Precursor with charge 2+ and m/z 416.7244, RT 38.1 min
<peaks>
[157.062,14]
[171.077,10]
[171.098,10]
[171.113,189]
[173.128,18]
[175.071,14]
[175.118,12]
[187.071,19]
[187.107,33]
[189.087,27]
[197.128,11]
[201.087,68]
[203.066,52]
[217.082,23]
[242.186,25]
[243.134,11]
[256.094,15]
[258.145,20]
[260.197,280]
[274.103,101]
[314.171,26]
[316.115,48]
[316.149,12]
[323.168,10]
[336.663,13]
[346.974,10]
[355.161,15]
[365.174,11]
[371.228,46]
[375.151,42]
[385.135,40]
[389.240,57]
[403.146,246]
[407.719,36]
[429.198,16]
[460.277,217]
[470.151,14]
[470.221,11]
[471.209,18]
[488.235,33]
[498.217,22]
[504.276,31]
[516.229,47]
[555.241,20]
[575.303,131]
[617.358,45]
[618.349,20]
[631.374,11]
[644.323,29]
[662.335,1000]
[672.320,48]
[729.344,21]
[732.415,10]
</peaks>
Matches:
1. GLSDAELK, probability 0.99
Modifications: none
Molecular formula: C35H61N9O14
Theoretical neutral mass: 831.4338 Da
Species: Aquifex aeolicus
Stretches of unproven order: G1-L2, L7-K8
Ion assignments:
b2	171.113
int. SD-CO	175.071
int. DA	187.071
int. AE	201.087
int. SD	203.066
y2-H2O	242.186
int. EL	243.134
int. SDA-H2O	256.094
b3	258.145
y2	260.197
int. SDA	274.103
int. AEL	314.171
int. DAE	316.115
int. LSD	316.149
b4-H2O	355.161
y3-H2O	371.228
y3	389.240
int. SDAE	403.146
p-H2O++	407.719
int. DAEL	429.198
y4	460.277
b6-H2O	555.241
y5	575.303
y6-H2O	644.323
y6	662.335

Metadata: The sample was prepared from Aquifex aeolicus. Recorded for this sample: strain: VF5; material: cells; medium: SME mineral medium with thiosulfate under H2/CO2; time: late exponential phase; extract: total protein extract (5% SDS), S-Trap digestion. Digestion of the proteins employed trypsin. Note that the data were acquired on Q Exactive with HCD fragmentation.